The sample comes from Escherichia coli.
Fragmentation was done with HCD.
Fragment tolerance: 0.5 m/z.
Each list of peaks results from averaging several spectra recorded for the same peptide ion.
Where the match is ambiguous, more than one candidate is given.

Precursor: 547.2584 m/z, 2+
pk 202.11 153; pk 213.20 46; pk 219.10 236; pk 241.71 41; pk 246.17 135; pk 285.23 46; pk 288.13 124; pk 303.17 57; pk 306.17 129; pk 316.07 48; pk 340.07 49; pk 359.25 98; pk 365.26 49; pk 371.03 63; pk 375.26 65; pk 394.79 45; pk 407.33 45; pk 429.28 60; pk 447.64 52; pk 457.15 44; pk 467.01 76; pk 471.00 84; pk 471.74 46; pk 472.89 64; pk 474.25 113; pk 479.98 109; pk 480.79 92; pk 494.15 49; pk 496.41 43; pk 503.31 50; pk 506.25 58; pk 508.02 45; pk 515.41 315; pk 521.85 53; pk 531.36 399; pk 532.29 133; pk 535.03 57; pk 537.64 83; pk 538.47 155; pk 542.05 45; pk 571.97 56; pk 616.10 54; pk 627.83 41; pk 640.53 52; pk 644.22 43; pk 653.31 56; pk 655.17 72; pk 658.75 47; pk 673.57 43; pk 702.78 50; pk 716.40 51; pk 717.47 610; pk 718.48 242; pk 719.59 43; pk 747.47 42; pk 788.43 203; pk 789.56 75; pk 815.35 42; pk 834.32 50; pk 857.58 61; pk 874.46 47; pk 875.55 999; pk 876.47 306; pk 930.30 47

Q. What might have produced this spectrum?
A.
1. AM(ox)SAWGVEAR (prob. 0.99)

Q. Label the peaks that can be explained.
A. [(202.11, "b2-NH3"), (219.10, "b2"), (246.17, "y2"), (288.13, "b3-H2O"), (306.17, "b3"), (359.25, "b4-H2O or y6 2+"), (375.26, "y3"), (394.79, "y7 2+"), (474.25, "y4"), (531.36, "y5"), (532.29, "y5 M+1"), (538.47, "p-H2O 2+"), (717.47, "y6"), (718.48, "y6 M+1"), (788.43, "y7"), (789.56, "y7 M+1"), (875.55, "y8"), (876.47, "y8 M+1")]

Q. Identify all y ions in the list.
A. y2, y3, y4, y5, y6, y7 and y8.